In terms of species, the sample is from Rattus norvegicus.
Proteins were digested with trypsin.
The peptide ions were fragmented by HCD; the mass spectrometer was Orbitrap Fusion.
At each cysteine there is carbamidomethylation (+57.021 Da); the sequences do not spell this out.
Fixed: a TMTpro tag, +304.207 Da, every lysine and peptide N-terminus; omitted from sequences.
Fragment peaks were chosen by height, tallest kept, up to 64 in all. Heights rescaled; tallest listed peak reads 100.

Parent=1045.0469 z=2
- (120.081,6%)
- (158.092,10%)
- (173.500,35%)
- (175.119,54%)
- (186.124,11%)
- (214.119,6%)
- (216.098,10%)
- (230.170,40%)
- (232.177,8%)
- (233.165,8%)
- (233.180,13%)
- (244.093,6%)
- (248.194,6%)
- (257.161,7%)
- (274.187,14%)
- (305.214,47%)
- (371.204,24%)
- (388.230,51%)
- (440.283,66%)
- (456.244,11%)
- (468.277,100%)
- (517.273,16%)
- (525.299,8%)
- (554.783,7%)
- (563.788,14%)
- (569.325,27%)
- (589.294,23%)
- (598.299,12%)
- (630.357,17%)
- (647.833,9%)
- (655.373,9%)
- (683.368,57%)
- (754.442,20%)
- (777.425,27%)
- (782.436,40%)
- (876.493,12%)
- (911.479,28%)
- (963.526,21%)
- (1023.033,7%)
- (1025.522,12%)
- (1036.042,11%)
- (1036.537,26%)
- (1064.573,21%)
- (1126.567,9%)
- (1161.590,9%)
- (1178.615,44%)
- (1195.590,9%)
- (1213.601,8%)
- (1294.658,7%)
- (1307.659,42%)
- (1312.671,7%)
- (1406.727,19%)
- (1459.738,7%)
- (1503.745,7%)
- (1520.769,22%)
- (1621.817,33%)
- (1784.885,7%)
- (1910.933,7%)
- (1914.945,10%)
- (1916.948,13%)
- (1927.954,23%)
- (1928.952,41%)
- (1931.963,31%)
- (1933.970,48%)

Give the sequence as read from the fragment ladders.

Since the precursor at m/z 1045.0469 has charge 2+, its neutral mass is 2088.079 Da.

Reading the y ions from the C-terminus, with water plus a proton (19.018) as the start:
y1 175.119: +156.101 = R
y2 274.187: +99.068 = V
y3 388.230: +114.043 = N
y4 517.273: +129.043 = E
y5 630.357: +113.084 = L/I
y6 777.425: +147.068 = F
y7 876.493: +99.068 = V
y8 963.526: +87.033 = S
y9 1064.573: +101.047 = T
y10 1178.615: +114.042 = N
y11 1307.659: +129.044 = E
y12 1406.727: +99.068 = V
y13 1520.769: +114.042 = N
y14 1621.817: +101.048 = T
Between the last y ion and the whole peptide (MH+): 467.27 = Y with the terminal +304.21

b ladder (N-terminus first), start = proton (1.007):
b1 468.277: +467.270 = Y with the terminal +304.21
b2 569.325: +101.048 = T
b3 683.368: +114.043 = N
b4 782.436: +99.068 = V
b5 911.479: +129.043 = E
b6 1025.522: +114.043 = N
b7 1126.567: +101.045 = T
b8 1213.601: +87.034 = S
b9 1312.671: +99.070 = V
b10 1459.738: +147.067 = F

We match the spectrum to YTNVENTSVFLENVR, calculated mass 2088.081 Da. The mass differences alone cannot distinguish L from I.

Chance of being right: 0.99
Fragment ions: 175.12 (y1 +R) | 274.19 (y2 +V) | 388.23 (y3 +N) | 517.27 (y4 +E) | 630.36 (y5 +L) | 777.43 (y6 +F) | 876.49 (y7 +V) | 963.53 (y8 +S) | 1064.57 (y9 +T) | 1178.62 (y10 +N) | 1307.66 (y11 +E) | 1406.73 (y12 +V) | 1520.77 (y13 +N) | 1621.82 (y14 +T) | 468.28 (b1 +Y) | 569.33 (b2 +T) | 683.37 (b3 +N) | 782.44 (b4 +V) | 911.48 (b5 +E) | 1025.52 (b6 +N) | 1126.57 (b7 +T) | 1213.60 (b8 +S) | 1312.67 (b9 +V) | 1459.74 (b10 +F) | 158.09 (y1-NH3) | 257.16 (y2-NH3) | 371.20 (y3-NH3) | 1161.59 (y10-NH3) | 1503.75 (y13-NH3) | 1195.59 (b8-H2O) | 1294.66 (b9-H2O) | 440.28 (a1) | 655.37 (a3) | 754.44 (a4) | 1036.04 (parent-H2O^2) | 1036.54 (parent-NH3^2) | 186.12 (internal NV-CO) | 214.12 (internal NV) | 216.10 (internal TN) | 244.09 (internal EN) | 456.24 (internal LENV) | 120.08 (Imm-F) | 305.21 (intact tag)